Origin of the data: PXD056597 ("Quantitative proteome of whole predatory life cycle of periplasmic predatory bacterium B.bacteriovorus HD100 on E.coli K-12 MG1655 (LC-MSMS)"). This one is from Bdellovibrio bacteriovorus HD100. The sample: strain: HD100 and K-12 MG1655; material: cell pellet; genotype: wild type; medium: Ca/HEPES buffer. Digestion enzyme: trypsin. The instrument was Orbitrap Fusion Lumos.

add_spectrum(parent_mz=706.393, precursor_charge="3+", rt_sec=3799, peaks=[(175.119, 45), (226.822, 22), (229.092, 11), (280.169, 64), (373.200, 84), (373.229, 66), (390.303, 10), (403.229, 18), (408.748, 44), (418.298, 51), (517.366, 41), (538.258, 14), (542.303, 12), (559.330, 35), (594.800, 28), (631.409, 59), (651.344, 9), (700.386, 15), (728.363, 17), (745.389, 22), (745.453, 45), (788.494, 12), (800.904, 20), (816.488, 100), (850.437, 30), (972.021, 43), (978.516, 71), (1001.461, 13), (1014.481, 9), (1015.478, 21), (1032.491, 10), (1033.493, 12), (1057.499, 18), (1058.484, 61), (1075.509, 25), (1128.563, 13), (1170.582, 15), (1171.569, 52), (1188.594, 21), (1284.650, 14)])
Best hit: (+304.21)-LVNNAILGGTDADRVER
Est. probability: 0.99
Mods: a TMTpro tag on the N-terminus
Molecular formula: C83[13C]7H154N26[15N]2O30
Calculated monoisotopic mass: 2116.1561 Da
Matched intensity: 79%
Bonds covered: 11 of 16
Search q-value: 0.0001
Source protein: Pyruvate dehydrogenase E1 component (ace, Q6MQR6)
Species: Bdellovibrio bacteriovorus
Stretches of unproven order: G8-D11, A12-D13, V15-E16
Ion assignments: 175.119: y1; 403.229: y3; 559.330: y4; 280.169: y4²⁺; 745.389: y6; 373.200: y6²⁺; 1075.509: y10; 538.258: y10²⁺; 1188.594: y11; 594.800: y11²⁺; 651.344: y12²⁺; 800.904: y15²⁺; 850.437: y16²⁺; 418.298: b1; 517.366: b2; 631.409: b3; 745.453: b4; 816.488: b5; 972.021: b16²⁺; 542.303: y4-NH3; 728.363: y6-NH3; 1001.461: y9-NH3; 1057.499: y10-H2O; 1058.484: y10-NH3; 1170.582: y11-H2O; 1171.569: y11-NH3; 1284.650: y12-NH3; 390.303: a1; 788.494: a5; 700.386: precursor-H2O³⁺; 229.092: int(NN)